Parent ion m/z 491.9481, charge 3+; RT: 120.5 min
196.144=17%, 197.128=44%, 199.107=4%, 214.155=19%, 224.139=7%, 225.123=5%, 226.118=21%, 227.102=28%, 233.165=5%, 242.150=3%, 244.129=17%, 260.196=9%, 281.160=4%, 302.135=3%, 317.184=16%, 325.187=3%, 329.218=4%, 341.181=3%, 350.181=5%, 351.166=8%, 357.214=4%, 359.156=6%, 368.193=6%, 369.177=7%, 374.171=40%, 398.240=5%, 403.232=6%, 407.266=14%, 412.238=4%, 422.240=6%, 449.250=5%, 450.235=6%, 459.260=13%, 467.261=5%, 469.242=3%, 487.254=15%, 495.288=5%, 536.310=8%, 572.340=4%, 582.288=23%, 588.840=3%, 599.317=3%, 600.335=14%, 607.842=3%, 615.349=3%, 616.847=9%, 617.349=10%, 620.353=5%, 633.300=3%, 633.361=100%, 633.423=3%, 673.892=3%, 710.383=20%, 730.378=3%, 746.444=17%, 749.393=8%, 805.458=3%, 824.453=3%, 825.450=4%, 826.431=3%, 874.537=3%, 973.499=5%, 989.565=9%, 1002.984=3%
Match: QIGSVDKIPEFIK (prob. 99%)
Calculated mass: 1472.8239 Da
Bonds covered: 8 of 12
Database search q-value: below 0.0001
From protein: Citrate synthase (gltA, Q8KBF3)
Fragment assignments: int PE-CO at 199.107, a(2) at 214.155, b(2)-H2O at 224.139, b(2)-NH3 at 225.123, int PE at 227.102, b(2) at 242.150, int DK at 244.129, y(2) at 260.196, b(3)-H2O at 281.160, int SVD at 302.135, y(5) 2+ at 317.184, int DKI at 357.214, int GSVD at 359.156, b(4)-H2O at 368.193, b(4)-NH3 at 369.177, int PEF at 374.171, y(3) at 407.266, b(8)-H2O 2+ at 412.238, b(5)-H2O at 467.261, int IPEF at 487.254, y(8) 2+ at 495.288, y(4) at 536.310, b(6)-H2O at 582.288, b(11)-NH3 2+ at 599.317, y(11)-H2O 2+ at 607.842, y(5)-H2O at 615.349, y(11) 2+ at 616.847, y(11) 2+ M+1 at 617.349, y(5) at 633.361, b(7)-H2O at 710.383, y(6) at 746.444, b(8)-NH3 at 824.453, y(7) at 874.537, y(8) at 989.565

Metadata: Taxon: Chlorobaculum tepidum TLS. Experimental condition: material: whole cell lysate; time: 40 hours post incubation. The peptides result from digestion with trypsin. Fragmented using HCD.